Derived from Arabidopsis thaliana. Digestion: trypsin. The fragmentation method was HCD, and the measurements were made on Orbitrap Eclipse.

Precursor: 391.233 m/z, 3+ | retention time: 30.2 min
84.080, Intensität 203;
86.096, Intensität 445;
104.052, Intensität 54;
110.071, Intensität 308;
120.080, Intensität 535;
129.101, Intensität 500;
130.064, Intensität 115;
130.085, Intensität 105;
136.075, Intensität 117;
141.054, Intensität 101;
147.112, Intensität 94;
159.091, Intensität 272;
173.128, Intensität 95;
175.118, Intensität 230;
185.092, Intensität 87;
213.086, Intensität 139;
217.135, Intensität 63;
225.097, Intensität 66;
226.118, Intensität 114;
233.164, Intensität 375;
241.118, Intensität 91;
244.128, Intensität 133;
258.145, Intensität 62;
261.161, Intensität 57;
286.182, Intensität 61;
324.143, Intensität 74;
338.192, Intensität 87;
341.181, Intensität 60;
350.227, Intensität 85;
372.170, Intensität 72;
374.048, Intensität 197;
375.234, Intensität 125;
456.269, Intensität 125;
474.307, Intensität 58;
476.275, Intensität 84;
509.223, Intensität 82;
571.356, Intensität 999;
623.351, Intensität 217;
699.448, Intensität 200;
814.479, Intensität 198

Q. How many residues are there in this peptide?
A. Residues: 10.

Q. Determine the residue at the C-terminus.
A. Residue: arginine (R).

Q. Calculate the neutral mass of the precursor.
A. Neutral mass = 3 × (m/z − 1.00728) = 1170.677 Da.

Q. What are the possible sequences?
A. IFPDKPVTVR (99%)

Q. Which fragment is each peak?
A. [(84.08, "imm. K-NH3"), (86.10, "imm. L/I"), (120.08, "imm. F"), (175.12, "y1"), (185.09, "int PD-CO"), (213.09, "int PD"), (233.16, "a2"), (244.13, "int DK"), (261.16, "b2"), (286.18, "y5^2+"), (341.18, "b6-NH3^2+"), (350.23, "y6^2+"), (375.23, "y3"), (456.27, "y8^2+"), (474.31, "y4"), (571.36, "y5"), (699.45, "y6"), (814.48, "y7")]